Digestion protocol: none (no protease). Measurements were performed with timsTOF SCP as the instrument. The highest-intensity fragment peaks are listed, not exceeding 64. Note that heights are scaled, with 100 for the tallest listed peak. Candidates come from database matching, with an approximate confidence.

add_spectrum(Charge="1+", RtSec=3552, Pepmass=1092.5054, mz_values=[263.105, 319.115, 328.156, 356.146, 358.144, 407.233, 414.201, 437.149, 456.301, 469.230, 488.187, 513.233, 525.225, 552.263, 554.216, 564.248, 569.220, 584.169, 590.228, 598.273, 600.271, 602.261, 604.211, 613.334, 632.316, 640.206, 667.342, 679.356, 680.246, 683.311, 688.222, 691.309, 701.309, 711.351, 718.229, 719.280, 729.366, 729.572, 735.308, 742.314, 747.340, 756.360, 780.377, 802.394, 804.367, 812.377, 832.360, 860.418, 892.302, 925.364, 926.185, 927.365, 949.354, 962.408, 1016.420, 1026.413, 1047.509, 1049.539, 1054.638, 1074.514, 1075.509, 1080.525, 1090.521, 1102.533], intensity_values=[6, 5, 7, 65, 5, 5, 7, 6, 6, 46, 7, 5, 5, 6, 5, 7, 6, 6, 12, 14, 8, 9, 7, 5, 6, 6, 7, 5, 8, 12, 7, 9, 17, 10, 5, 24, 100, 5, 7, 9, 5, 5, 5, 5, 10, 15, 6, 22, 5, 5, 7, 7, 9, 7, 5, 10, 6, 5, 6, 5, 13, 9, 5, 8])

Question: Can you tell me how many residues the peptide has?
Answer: Its length is 9 residues.

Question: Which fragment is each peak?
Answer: int. PEE at 356.15, int. MPE at 358.14, int. PEEI at 469.23, b5 at 590.23, int. PEEIE at 598.27, y5 at 632.32, y6-H2O at 711.35, b6 at 719.28, y6 at 729.37, a7 at 804.37, b7 at 832.36, y7 at 860.42, prec-H2O at 1074.51

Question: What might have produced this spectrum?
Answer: TMMPEEIEL
Confidence in the match: near certain, 99%

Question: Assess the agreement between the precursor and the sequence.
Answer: The calculated m/z comes out at 1092.4952, for an error of +9.4 ppm.